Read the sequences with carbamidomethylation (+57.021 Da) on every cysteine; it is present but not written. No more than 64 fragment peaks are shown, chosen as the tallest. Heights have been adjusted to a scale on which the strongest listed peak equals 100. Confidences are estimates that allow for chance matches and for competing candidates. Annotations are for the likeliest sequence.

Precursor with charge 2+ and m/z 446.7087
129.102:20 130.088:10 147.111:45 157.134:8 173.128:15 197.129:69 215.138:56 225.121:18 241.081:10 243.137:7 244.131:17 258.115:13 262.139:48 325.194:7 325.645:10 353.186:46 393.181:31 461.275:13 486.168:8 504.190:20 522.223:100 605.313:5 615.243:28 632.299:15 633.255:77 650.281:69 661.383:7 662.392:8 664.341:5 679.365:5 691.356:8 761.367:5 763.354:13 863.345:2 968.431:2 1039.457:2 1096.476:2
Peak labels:
  147.111 y1
  262.139 y2
  393.181 y3
  522.223 y4
  650.281 y5
  325.645 y5++
  763.354 y6
  243.137 b2
  129.102 y1-H2O
  130.088 y1-NH3
  244.131 y2-H2O
  633.255 y5-NH3
  225.121 b2-H2O
  353.186 b3-H2O
  215.138 a2
Candidate peptides:
1. ELQEMDK: high
Calculated monoisotopic mass: 891.4008 Da
Measured neutral mass: 891.403 Da

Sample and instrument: Organisms in this study: Homo sapiens and Trypanosoma cruzi cruzi. Mucin homogenised, Con A then albumin/IgG depletion columns, acetone precipitation, EasyPep trypsin digestion; nanoLC on TripleTOF 6600+, pooled DDA runs for spectral library, samples by SWATH DIA. Proteolysis was carried out with trypsin. For these measurements the instrument was TripleTOF 6600.